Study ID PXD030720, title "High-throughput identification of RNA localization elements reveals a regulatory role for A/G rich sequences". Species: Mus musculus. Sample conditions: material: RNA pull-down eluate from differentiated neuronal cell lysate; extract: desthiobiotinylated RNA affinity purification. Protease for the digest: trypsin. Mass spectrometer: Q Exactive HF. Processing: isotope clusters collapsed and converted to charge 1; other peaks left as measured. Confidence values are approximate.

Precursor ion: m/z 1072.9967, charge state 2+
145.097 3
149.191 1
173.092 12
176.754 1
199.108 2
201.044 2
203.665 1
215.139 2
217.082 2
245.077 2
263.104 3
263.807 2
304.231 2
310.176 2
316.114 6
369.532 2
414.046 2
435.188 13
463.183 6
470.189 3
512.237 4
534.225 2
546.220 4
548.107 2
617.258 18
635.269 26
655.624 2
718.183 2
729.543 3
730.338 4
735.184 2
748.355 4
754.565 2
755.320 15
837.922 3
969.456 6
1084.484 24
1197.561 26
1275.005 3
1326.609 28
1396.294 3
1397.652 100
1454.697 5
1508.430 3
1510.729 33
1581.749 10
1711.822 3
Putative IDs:
#1 TAFDEAIAELDTLNEDSYK [99%]
PTMs: none
Calculated mass: 2143.9797 Da
Precursor error: -0.4 ppm
Explained intensity: 85%
Cleavages seen: 11 of 18
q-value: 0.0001
Protein: 14-3-3 protein theta (Ywhaq, P68254)
Location: 194-212
Protein's organism: Mus musculus
Precursor neutral mass: 2143.979 Da
Residues whose order the peaks leave open: T1-A2, F3-D4, E5-A6, T12-L13, N14-E15, D16-S17, Y18-K19
Peak labels:
145.097 3 a2
149.191 1 ?
173.092 12 b2
176.754 1 ?
199.108 2 ?
201.044 2 ?
203.665 1 ?
215.139 2 TL internal
217.082 2 DT internal
245.077 2 DE internal
263.104 3 FD internal
263.807 2 ?
304.231 2 ?
310.176 2 y2
316.114 6 DEA internal
369.532 2 ?
414.046 2 ?
435.188 13 b4
463.183 6 AFDE internal
470.189 3 ?
512.237 4 y4
534.225 2 y9-17^2
546.220 4 b5-18
548.107 2 ?
617.258 18 b6-18
635.269 26 b6
655.624 2 ?
718.183 2 ?
729.543 3 ?
730.338 4 b7-18
735.184 2 ?
748.355 4 b7
754.565 2 ?
755.320 15 y6
837.922 3 ?
969.456 6 y8
1084.484 24 y9
1197.561 26 y10
1275.005 3 ?
1326.609 28 y11
1396.294 3 ?
1397.652 100 y12
1454.697 5 ?
1508.430 3 ?
1510.729 33 y13
1581.749 10 ?
1711.822 3 ?